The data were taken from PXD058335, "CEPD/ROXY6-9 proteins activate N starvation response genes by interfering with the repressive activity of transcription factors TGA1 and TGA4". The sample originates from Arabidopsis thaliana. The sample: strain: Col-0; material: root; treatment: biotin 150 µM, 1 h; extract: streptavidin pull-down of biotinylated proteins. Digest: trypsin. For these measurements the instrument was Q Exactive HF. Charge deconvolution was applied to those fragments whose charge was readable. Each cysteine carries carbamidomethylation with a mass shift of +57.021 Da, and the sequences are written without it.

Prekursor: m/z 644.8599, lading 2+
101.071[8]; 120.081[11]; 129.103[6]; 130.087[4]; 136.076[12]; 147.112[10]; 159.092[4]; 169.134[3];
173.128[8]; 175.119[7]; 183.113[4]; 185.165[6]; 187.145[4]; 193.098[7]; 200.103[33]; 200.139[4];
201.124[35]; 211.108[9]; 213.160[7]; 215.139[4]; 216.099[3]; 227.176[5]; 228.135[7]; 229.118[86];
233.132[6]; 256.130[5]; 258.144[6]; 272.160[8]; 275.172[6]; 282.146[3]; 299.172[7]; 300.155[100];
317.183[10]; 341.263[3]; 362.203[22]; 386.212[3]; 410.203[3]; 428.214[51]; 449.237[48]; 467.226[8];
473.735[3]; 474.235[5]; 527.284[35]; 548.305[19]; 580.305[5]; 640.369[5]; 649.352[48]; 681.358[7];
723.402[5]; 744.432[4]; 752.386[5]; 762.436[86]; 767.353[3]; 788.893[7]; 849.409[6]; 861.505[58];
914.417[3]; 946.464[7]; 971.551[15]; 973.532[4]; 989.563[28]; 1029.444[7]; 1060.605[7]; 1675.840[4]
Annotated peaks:
| m/z | ion |
|---|---|
| 147.112 | y1 |
| 275.172 | y2 |
| 362.203 | y3 |
| 449.237 | y4 |
| 548.305 | y5 |
| 649.352 | y6 |
| 762.436 | y7 |
| 861.505 | y8 |
| 989.563 | y9 |
| 1060.605 | y10 |
| 229.118 | b2 |
| 300.155 | b3 |
| 428.214 | b4 |
| 527.284 | b5 |
| 640.369 | b6 |
| 129.103 | y1-H2O |
| 130.087 | y1-NH3 |
| 258.144 | y2-NH3 |
| 744.432 | y7-H2O |
| 971.551 | y9-H2O |
| 211.108 | b2-H2O |
| 282.146 | b3-H2O |
| 410.203 | b4-H2O |
| 723.402 | b7-H2O |
| 201.124 | a2 |
| 272.160 | a3 |
| 185.165 | internal-VL-CO |
| 187.145 | internal-LT-CO |
| 200.103 | internal-AQ |
| 200.139 | internal-QV-CO |
| 213.160 | internal-VL |
| 215.139 | internal-LT |
| 216.099 | internal-SQ |
| 228.135 | internal-QV |
| 299.172 | internal-AQV |
| 101.071 | immonium Q |
Best match: [+27.9949]-SIAQVLTVSSQK
Confidence: 80%
Could also be: S[+27.9949]IAQVLTVSSQK (confidence 10%)
Measured neutral mass: 1287.705 Da